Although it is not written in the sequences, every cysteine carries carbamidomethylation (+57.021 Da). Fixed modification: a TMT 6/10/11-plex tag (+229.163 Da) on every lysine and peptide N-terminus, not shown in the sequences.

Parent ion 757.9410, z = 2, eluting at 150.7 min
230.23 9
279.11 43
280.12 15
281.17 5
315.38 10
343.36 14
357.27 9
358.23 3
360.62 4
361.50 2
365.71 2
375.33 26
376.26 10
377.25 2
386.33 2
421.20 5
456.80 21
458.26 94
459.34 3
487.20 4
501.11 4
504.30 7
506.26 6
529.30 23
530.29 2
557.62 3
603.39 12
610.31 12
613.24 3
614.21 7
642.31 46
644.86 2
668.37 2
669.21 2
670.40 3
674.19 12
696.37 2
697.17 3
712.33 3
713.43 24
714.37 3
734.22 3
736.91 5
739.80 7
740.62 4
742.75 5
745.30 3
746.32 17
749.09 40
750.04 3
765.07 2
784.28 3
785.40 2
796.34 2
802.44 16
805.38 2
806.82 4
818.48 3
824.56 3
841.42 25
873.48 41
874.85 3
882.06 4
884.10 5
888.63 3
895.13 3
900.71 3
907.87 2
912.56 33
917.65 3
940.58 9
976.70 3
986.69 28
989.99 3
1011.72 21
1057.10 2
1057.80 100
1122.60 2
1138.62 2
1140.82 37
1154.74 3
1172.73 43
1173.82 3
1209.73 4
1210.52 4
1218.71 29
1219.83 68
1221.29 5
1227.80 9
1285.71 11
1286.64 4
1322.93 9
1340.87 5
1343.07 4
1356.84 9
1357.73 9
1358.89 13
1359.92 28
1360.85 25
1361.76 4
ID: LDALAQAVESLR
ID confidence: 99%
Modifications: only the fixed ones
Theoretical neutral mass: 1513.8667 Da
Error: +0.5 ppm
Matched intensity: 59%
Backbone bonds with an ion: 11 of 11
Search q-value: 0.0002
From protein: DnaJ subfamily C member 2 (PAPYR_7162, A0ABQ8UIU4)
Position in protein: 768-779
Species: Paratrimastix pyriformis
Observed mass: 1513.867 Da
Residues whose order the peaks leave open: none
Fragment matches: 315.38 a1, 343.36 b1, 357.27 y3-H2O, 375.33 y3, 458.26 b2, 459.34 b2 iso1, 487.20 y4-NH3, 504.30 y4, 529.30 b3, 530.29 b3 iso1, 603.39 y5, 642.31 b4, 674.19 y6, 713.43 b5, 714.37 b5 iso1, 749.09 precursor-H2O 2+, 802.44 y7, 824.56 b6-NH3, 841.42 b6, 873.48 y8, 912.56 b7, 986.69 y9, 1011.72 b8, 1057.80 y10, 1122.60 b9-H2O, 1140.82 b9, 1154.74 y11-H2O, 1172.73 y11, 1173.82 y11 iso1, 1209.73 b10-H2O, 1227.80 b10, 1322.93 b11-H2O, 1340.87 b11

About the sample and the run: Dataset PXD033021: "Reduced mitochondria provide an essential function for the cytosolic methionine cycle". Species: Paratrimastix pyriformis. The proteins had been digested by trypsin. Fragmentation was carried out by CID, with Orbitrap Fusion as the instrument. Expect fragment mass errors of up to 0.5 m/z.